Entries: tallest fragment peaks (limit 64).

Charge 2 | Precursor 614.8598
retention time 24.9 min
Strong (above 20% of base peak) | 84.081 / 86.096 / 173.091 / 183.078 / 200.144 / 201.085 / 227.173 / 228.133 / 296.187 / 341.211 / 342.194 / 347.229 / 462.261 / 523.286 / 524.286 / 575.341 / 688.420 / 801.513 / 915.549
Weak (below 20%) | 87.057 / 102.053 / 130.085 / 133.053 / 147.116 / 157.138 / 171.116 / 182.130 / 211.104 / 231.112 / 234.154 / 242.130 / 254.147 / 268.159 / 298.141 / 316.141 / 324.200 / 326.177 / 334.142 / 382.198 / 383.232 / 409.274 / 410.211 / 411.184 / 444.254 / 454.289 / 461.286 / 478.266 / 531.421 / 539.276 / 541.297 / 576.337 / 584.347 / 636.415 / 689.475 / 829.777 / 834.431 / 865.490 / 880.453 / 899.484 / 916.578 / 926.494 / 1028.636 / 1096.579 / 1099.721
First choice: EALNLIIDSIK
Confidence in the match: firm
Runners-up: nothing close
PTMs: none
Chemical formula: C55H97N13O18
Precursor error: -2.0 ppm
Share of listed intensity explained: 63%
Protein's organism: Apis mellifera
Measured neutral mass: 1227.705 Da
Residues whose order the peaks leave open: E1-A2, S9-I10
Annotation:
  147.116 y1 +K
  347.229 y3 +SI
  462.261 y4 +D
  575.341 y5 +I
  688.420 y6 +I
  801.513 y7 +L
  915.549 y8 +N
  1028.636 y9 +L
  201.085 b2 +EA
  541.297 b5 +LNL
  130.085 y1-NH3
  444.254 y4-H2O
  183.078 b2-H2O
  410.211 b4-H2O
  411.184 b4-NH3
  523.286 b5-H2O
  524.286 b5-NH3
  102.053 a1
  173.091 a2
  200.144 internal LN-CO
  227.173 internal LI
  228.133 internal LN
  84.081 imm K-NH3
  86.096 imm L/I
  87.057 imm N
  576.337 y5 M+1

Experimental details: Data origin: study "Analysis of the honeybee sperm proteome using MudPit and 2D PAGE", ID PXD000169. The sample comes from Apis mellifera. Sample conditions: material: sperm; time: adult male, 2-3 weeks after emergence; method: MudPIT, strong cation exchange then C18, Agilent QTOF. The digest was prepared with trypsin.